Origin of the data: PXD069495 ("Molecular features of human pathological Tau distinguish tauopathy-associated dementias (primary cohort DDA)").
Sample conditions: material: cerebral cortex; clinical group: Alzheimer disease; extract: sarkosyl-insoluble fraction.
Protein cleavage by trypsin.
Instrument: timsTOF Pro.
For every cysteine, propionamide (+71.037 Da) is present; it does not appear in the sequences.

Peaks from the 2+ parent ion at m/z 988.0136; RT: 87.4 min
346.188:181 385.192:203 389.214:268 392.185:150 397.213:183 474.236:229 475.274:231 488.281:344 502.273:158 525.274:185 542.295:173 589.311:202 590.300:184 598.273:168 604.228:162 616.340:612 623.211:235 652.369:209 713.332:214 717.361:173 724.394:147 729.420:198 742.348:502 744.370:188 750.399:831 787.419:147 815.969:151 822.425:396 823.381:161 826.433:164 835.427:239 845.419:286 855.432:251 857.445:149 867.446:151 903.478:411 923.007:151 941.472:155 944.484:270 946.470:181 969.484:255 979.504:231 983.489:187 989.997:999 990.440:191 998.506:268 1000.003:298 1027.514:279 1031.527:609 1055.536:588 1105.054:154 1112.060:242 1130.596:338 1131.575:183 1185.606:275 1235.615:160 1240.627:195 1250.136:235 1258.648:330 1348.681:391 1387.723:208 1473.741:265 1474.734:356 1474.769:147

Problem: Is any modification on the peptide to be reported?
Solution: Negative.

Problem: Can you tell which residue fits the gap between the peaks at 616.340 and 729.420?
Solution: The step is 113.080; leucine or isoleucine (L/I) has residue mass 113.084 and matches it.

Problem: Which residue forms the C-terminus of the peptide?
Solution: Arginine (R).

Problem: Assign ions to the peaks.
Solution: 385.19 [b4-H2O] | 488.28 [y4] | 502.27 [b5] | 589.31 [b6] | 616.34 [y5] | 717.36 [b7] | 729.42 [y6] | 822.43 [y14²⁺] | 845.42 [b8] | 857.45 [y15-NH3²⁺] | 903.48 [y7] | 944.48 [b9] | 979.50 [precursor-NH3²⁺] | 1031.53 [y8] | 1055.54 [b10-NH3] | 1130.60 [y9] | 1240.63 [y10-H2O] | 1258.65 [y10] | 1473.74 [y12] | 1474.73 [y12 13C]

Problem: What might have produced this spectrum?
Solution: MLSAVSQQVQCIQEALR (firm, 99%)

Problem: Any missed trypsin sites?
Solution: No, none.

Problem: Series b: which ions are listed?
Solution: b5, b6, b7, b8 and b9.